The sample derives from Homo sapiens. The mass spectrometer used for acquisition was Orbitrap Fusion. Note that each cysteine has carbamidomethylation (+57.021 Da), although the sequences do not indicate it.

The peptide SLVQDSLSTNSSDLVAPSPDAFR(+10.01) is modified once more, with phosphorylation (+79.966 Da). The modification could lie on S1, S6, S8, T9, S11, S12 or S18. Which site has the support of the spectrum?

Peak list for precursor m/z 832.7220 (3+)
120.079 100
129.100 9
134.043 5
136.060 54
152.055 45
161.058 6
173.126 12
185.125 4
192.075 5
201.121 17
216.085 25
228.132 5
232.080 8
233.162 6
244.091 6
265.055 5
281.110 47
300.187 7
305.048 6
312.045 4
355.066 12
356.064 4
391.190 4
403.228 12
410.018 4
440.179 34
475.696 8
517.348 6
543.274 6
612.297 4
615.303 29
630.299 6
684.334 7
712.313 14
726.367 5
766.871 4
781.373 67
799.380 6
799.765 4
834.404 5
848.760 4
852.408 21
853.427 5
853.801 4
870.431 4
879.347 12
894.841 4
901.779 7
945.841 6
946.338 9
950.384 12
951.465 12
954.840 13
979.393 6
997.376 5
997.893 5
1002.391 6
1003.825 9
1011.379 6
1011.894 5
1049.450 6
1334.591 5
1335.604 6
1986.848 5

It is on S18, making the peptide SLVQDSLSTNSSDLVAPS(+79.97)PDAFR(+10.01). Fits S18, not S12: y7^2 at 440.179, y7 at 879.347 and y8 at 950.384. The ions y7^2 at 440.179, y7 at 879.347 and y8 at 950.384 fit S18 and not S11. What is seen for y7^2 at 440.179, y7 at 879.347 and y8 at 950.384 fits S18 and does not fit T9.

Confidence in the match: 99%
Matched peaks: 120.079 = imm. F | 173.126 = a2 | 185.125 = y1 | 201.121 = b2 | 228.132 = internal VQ | 244.091 = internal QD | 265.055 = internal PS(+79.97) | 300.187 = b3 | 391.190 = y7-H3PO4^2 | 403.228 = y3 | 440.179 = y7^2 | 475.696 = y8^2 | 543.274 = b5 | 612.297 = b6-H2O | 615.303 = y5 | 630.299 = b6 | 684.334 = y6-H3PO4 | 726.367 = b7-NH3 | 781.373 = y7-H3PO4 | 852.408 = y8-H3PO4 | 879.347 = y7 | 950.384 = y8 | 951.465 = y9-H3PO4 | 1049.450 = y9 | 1334.591 = b13 | 1335.604 = b13 M+1